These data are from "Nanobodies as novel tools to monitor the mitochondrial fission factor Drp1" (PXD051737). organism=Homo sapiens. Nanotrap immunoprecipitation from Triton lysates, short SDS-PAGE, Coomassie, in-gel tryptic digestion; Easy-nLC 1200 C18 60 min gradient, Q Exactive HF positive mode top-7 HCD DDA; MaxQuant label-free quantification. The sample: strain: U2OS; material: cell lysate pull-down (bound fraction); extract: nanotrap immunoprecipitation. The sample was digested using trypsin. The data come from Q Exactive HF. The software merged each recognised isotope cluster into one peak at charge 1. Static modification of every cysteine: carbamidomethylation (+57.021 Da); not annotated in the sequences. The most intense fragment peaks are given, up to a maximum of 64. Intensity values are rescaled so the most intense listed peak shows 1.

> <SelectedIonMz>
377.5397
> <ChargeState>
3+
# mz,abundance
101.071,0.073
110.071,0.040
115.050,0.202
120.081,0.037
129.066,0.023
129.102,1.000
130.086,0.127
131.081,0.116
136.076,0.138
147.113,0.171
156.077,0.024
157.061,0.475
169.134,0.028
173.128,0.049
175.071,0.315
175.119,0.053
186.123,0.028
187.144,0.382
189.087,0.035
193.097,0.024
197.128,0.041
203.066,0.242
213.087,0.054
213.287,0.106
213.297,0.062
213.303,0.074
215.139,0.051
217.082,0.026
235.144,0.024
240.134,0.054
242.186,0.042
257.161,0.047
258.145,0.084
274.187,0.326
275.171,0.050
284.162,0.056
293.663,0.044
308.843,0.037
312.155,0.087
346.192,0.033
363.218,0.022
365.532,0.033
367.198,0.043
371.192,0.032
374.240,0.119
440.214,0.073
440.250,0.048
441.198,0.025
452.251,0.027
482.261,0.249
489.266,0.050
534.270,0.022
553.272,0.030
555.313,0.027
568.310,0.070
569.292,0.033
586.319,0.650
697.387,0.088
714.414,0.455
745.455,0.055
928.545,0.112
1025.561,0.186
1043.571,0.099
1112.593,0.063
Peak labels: {"y1 +K": 147.113, "y2 +Q": 275.171, "y3 +V": 374.240, "y4 +D": 489.266, "y5 +P": 586.319, "y5++": 293.663, "y6 +K": 714.414, "y8 +TI": 928.545, "y9 +D": 1043.571, "b2 +SD": 203.066, "y1-H2O": 129.102, "y1-NH3": 130.086, "y2-H2O": 257.161, "y2-NH3": 258.145, "y5-H2O": 568.310, "y5-NH3": 569.292, "y6-NH3": 697.387, "y9-H2O": 1025.561, "a2": 175.071, "internal PDV": 312.155, "internal PDVQ": 440.214, "internal KPDV": 440.250, "immonium Q": 101.071}
Top hit: SDTIKPDVQK (very strong, 99%)
Mods: none
Matched intensity: 56%
Bonds covered: 8 of 9
Source protein: Peroxiredoxin-1 (PRDX1, Q06830)
Termini: one end was not made by the enzyme